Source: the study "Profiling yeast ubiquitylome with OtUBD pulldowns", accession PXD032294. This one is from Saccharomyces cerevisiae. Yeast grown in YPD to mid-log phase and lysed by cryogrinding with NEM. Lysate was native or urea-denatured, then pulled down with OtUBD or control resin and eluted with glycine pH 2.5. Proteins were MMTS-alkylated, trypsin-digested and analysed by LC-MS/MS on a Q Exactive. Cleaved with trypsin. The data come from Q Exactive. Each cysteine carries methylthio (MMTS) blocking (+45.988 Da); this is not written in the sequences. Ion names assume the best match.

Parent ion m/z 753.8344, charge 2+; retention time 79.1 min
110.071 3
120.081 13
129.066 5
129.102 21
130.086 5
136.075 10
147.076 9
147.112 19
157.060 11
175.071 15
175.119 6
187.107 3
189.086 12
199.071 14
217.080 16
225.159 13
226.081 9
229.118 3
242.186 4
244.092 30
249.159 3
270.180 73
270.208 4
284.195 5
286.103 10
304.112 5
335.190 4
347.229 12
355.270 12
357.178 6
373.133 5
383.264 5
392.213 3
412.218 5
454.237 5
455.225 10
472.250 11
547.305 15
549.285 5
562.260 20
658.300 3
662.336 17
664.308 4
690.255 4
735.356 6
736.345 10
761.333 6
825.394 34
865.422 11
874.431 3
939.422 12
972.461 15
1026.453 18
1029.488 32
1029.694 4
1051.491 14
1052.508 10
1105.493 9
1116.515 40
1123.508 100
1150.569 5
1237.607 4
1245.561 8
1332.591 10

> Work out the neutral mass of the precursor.
First m/z − 1.00728, then × 2: 1505.654 Da.

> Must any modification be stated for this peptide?
No.

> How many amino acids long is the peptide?
14 residues long.

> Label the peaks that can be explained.
147.112 -> y1; 347.229 -> y3; 547.305 -> y5; 662.336 -> y6; 825.394 -> y7; 972.461 -> y8; 1029.488 -> y9; 1116.515 -> y10; 1245.561 -> y11; 1332.591 -> y12; 175.071 -> b2; 129.102 -> y1-H2O; 130.086 -> y1-NH3; 242.186 -> y2-H2O; 157.060 -> b2-H2O; 244.092 -> b3-H2O; 373.133 -> b4-H2O; 147.076 -> a2; 286.103 -> int SSE-H2O; 304.112 -> int SSE; 120.081 -> immonium F; 136.075 -> immonium Y

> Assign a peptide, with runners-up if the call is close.
SSSESGFYDAESLK (firm)

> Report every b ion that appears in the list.
b2.